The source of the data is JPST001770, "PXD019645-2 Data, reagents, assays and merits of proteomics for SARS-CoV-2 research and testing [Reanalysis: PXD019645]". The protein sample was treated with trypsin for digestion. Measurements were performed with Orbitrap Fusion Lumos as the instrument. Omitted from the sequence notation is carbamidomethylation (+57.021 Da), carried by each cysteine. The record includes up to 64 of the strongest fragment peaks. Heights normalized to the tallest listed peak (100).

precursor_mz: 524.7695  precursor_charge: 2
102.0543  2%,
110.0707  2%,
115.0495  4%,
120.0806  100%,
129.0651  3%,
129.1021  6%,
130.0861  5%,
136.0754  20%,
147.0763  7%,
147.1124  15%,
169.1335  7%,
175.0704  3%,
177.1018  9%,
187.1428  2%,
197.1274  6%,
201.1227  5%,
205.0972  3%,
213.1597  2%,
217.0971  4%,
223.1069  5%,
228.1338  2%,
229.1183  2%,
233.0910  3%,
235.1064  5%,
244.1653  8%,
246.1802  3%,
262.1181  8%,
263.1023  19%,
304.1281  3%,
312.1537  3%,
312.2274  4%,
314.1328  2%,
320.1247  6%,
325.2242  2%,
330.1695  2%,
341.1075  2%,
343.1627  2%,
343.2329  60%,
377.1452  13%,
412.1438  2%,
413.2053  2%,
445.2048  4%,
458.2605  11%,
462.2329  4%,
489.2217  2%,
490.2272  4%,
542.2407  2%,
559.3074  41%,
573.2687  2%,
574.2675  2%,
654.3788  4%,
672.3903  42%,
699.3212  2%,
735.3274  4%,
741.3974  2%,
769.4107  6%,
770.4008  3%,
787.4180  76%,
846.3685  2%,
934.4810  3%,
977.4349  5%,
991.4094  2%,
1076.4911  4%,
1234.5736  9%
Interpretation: GGFDLTDPVK (0.99)
Mods: none
Formula: C47H73N11O16
Share of listed intensity explained: 80%
Observed mass: 1047.524 Da
Assignments:
102.0543  2% unknown,
110.0707  2% unknown,
115.0495  4% b2+,
120.0806  100% immonium F,
129.0651  3% unknown,
129.1021  6% y1-H2O+,
130.0861  5% y1-NH3+,
136.0754  20% unknown,
147.0763  7% unknown,
147.1124  15% y1+,
169.1335  7% int. PV-CO,
175.0704  3% unknown,
177.1018  9% int. GF-CO,
187.1428  2% unknown,
197.1274  6% int. PV,
201.1227  5% int. DL-CO,
205.0972  3% int. GF,
213.1597  2% unknown,
217.0971  4% unknown,
223.1069  5% unknown,
228.1338  2% unknown,
229.1183  2% int. DL,
233.0910  3% unknown,
235.1064  5% int. FD-CO,
244.1653  8% unknown,
246.1802  3% y2+,
262.1181  8% b3+,
263.1023  19% int. FD,
304.1281  3% unknown,
312.1537  3% int. DPV,
312.2274  4% unknown,
314.1328  2% int. TDP,
320.1247  6% int. GFD,
325.2242  2% y3-H2O+,
330.1695  2% unknown,
341.1075  2% unknown,
343.1627  2% unknown,
343.2329  60% y3+,
377.1452  13% b4+,
412.1438  2% unknown,
413.2053  2% unknown,
445.2048  4% unknown,
458.2605  11% y4+,
462.2329  4% a5+,
489.2217  2% unknown,
490.2272  4% b5+,
542.2407  2% unknown,
559.3074  41% y5+,
573.2687  2% b6-H2O+,
574.2675  2% unknown,
654.3788  4% y6-H2O+,
672.3903  42% y6+,
699.3212  2% unknown,
735.3274  4% unknown,
741.3974  2% unknown,
769.4107  6% y7-H2O+,
770.4008  3% unknown,
787.4180  76% y7+,
846.3685  2% unknown,
934.4810  3% y8+,
977.4349  5% unknown,
991.4094  2% unknown,
1076.4911  4% unknown,
1234.5736  9% unknown